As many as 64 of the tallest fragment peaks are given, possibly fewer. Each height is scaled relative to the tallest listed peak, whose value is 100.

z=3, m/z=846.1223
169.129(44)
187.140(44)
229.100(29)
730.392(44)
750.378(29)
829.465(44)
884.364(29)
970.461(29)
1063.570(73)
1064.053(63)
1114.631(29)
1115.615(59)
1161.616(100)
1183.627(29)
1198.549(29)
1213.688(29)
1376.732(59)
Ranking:
1) TIPVPMVVGHEYVGEVVGIGQEVK (prob. 90%)
PTMs: none
Formula: C115H186N28O34S
Precursor error: +1.7 ppm
Explained intensity: 48%
Bond coverage: 6 of 23
From protein: L-threonine 3-dehydrogenase (tdh, Q8XEJ1)
Organism: Escherichia coli
Measured neutral mass: 2535.345 Da
Fragment ions: int PM at 229.100 | y8 at 829.465 | y20++ at 1063.570 | y11 at 1114.631 | y22++ at 1161.616 | y12 at 1213.688 | y13 at 1376.732

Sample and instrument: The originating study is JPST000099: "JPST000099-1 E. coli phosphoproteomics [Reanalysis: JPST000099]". Derived from Escherichia coli. Conditions of this sample: extract: phosphopeptide enrichment. Proteins were proteolysed with trypsin. The peptides were measured on TripleTOF 5600.